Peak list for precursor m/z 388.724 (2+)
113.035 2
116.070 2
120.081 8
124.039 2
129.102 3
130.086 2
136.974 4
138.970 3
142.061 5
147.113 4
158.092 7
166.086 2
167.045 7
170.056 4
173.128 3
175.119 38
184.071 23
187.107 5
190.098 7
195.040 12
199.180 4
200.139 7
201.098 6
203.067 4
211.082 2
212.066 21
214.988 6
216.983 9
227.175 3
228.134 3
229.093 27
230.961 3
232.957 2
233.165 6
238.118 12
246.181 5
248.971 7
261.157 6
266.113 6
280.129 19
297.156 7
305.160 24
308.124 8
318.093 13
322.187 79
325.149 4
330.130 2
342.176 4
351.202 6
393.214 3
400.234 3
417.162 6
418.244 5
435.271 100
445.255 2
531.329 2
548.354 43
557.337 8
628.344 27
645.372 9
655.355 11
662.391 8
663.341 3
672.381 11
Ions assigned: 175.119 = y1+ +R, 322.187 = y2+ +F, 435.271 = y3+ +L, 548.354 = y4+ +L, 662.391 = y6+ +GG, 229.093 = b3+ +NGG, 342.176 = b4+ +L, 158.092 = y1-NH3+, 305.160 = y2-NH3+, 418.244 = y3-NH3+, 531.329 = y4-NH3+, 645.372 = y6-NH3+, 211.082 = b3-H2O+, 212.066 = b3-NH3+, 325.149 = b4-NH3+, 201.098 = a3+, 199.180 = internal LL-CO, 227.175 = internal LL, 228.134 = internal GGL, 233.165 = internal LF-CO, 261.157 = internal LF, 120.081 = immonium F
Leading candidate: NGGLLFR
Estimated probability: 99%
Could also be: none
Chemical formula: C35H57N11O9
Calculated monoisotopic mass: 775.4341 Da
Share of listed intensity explained: 60%
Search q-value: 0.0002
Residues whose order the peaks leave open: none

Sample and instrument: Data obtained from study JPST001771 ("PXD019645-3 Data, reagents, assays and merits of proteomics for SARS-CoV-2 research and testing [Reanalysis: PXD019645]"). The sample: material: cells. Proteins were digested with trypsin. Source instrument: Orbitrap Fusion Lumos.